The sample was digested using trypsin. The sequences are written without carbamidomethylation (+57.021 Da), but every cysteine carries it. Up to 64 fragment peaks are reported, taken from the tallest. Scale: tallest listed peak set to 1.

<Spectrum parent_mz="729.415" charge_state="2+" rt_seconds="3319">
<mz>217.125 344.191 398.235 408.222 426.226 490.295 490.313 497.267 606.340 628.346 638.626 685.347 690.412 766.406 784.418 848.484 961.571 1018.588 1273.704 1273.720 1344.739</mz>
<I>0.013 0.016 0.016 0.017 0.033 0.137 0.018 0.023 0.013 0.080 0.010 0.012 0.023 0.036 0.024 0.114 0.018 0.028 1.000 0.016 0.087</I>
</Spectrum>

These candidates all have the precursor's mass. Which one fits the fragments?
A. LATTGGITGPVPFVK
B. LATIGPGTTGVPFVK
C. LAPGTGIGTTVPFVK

Answer: C (LAPGTGIGTTVPFVK).

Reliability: confident, 99%
Matched peaks: y4 at 490.295, y6 at 690.412, y8 at 848.484, y9 at 961.571, y10 at 1018.588, y13 at 1273.720, y14 at 1344.739, b6 at 497.267, y13-18^2+ at 628.346